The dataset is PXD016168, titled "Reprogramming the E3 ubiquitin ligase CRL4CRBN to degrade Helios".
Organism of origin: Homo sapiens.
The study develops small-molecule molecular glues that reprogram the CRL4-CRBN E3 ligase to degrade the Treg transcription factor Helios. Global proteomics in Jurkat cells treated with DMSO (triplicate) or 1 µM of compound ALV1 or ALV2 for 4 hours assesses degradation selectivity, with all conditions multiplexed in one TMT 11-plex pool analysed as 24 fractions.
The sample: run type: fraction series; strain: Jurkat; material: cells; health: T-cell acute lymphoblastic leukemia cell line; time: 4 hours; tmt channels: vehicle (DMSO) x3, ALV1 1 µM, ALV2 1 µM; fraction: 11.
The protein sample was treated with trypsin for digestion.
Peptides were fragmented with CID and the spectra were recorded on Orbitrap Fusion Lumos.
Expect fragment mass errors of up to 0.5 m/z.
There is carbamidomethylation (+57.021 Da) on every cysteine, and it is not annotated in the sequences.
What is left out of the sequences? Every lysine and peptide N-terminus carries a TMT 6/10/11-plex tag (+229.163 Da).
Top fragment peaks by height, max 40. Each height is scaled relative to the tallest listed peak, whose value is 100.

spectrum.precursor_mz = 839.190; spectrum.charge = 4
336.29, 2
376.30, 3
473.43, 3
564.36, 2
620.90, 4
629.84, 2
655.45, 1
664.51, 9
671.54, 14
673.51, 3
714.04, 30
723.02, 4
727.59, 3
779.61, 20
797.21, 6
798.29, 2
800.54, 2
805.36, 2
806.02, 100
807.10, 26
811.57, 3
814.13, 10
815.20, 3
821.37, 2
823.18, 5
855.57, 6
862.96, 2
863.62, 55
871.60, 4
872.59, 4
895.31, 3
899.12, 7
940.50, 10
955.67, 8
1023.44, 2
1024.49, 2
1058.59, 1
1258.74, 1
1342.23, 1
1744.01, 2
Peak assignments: y1 (376.30); y2 (473.43); y4 (671.54); y5 (800.54); y11(2+) (714.04); y13(2+) (806.02); y14(2+) (855.57); y15(2+) (899.12); b8 (1058.59); b10 (1258.74); b11(2+) (673.51); b12(2+) (723.02); b13(2+) (779.61); b14(2+) (823.18); b15 (1744.01); b14-18(2+) (814.13); b15-18(2+) (863.62); y16(2+) or b17-18(2+) (955.67)
Possible peptides:
1. SLSPEDAESLSVLSVPSPDTANQEPTPK (very likely, 90%)
Molecular formula: C139[13C]8H239N33[15N]2O53; Share of listed intensity explained: 74%; Cleavages seen: 12 of 27; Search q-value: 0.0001; Protein: Microtubule-associated protein 1A (MAP1A, P78559); Protein positions: 1144-1171; Organism: Homo sapiens; Precursor neutral mass: 3352.731 Da; Residues the ladder does not order: S1-E8, S9-L10, P16-S17, P18-Q23, P25-T26